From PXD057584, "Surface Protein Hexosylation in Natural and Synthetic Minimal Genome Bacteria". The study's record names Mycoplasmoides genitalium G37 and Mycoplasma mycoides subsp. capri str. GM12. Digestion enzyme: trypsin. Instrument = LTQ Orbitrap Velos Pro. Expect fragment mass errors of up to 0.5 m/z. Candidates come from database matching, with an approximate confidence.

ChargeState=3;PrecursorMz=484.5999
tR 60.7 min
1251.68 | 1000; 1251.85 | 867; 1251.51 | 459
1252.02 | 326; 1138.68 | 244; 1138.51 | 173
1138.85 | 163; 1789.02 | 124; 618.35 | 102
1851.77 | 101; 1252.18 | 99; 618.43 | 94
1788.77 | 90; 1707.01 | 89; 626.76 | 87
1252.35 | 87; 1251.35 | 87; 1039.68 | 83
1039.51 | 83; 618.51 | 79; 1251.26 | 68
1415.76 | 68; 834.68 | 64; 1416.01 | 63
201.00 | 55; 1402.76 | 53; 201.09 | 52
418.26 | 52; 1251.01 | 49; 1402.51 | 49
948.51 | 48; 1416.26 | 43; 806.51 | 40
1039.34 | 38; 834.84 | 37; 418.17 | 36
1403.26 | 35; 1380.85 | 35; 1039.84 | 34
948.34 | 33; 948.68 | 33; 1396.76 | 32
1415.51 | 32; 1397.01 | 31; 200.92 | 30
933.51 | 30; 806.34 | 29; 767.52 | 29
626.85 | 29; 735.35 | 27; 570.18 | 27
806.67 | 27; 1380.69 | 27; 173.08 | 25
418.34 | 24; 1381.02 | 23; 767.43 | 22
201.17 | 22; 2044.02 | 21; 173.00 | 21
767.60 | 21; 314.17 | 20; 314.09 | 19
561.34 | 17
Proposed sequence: AELVNHAVSLVD[+57.0215]K
Certainty: 65%
Ion assignments: 1251.68 is y11, 1138.68 is y10, 618.35 is y5, 626.76 is y11++, 1039.68 is y9, 834.68 is b8, 201.00 is b2, 1380.85 is y12, 735.35 is b7, 570.18 is y10++, 173.08 is a2, 418.34 is y3, 314.17 is b3